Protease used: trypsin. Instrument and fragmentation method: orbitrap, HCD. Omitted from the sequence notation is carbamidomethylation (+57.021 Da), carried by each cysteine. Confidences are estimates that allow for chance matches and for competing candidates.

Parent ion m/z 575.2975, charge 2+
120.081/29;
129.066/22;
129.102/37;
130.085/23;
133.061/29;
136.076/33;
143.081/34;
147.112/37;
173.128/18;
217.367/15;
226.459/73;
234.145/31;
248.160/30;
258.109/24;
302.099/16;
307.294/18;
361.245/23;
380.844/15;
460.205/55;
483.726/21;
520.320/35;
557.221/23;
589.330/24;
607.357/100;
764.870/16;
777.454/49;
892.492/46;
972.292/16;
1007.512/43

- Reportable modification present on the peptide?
  No, nothing to report.

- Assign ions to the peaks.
  y4 at 520.320, y5 at 607.357, y7 at 777.454, y8 at 892.492, y9 at 1007.512, b2 at 143.081, b3 at 258.109, internal-ADD at 302.099, F immonium at 120.081

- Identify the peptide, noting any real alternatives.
  AADDGLSFVVR
Est. probability: 0.99

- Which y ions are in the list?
  y4, y5, y7, y8 and y9.